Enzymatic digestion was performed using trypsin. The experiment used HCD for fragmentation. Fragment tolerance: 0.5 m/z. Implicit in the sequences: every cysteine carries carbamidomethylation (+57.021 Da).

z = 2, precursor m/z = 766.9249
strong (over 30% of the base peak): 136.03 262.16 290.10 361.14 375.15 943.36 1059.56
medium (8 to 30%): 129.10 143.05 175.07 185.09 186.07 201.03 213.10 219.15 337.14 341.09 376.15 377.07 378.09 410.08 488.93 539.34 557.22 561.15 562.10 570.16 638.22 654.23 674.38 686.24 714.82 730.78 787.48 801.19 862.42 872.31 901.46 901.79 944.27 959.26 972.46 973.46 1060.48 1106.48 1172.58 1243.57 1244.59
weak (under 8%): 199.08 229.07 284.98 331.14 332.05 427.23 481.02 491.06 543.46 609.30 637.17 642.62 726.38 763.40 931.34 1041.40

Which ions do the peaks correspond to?
175.07 [y1 +R]; 674.38 [y6]; 787.48 [y7 +L]; 901.46 [y8 +N]; 1059.56 [y10 +SA]; 1172.58 [y11 +L]; 1243.57 [y12 +A]; 143.05 [b1 +(+43.01)-V]; 290.10 [b2 +F]; 361.14 [b3 +A]; 1041.40 [y10-H2O]; 262.16 [a2 or y2]; 561.15 [y5 or b5]; 972.46 [y9 or b9]; 1060.48 [y10 M+1]; 1244.59 [y12 M+1]

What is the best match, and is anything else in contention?
(+43.01)-VFALSANLIAIDSR
Est. probability: 85%

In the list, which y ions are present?
y1, y6, y7, y8, y10, y11 and y12.

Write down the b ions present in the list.
b1, b2 and b3.

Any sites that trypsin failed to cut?
Missed sites: 0.

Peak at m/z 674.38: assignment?
The ion at m/z 674.38 is y6, corresponding to the last 6 residues (IAIDSR), charge 1+.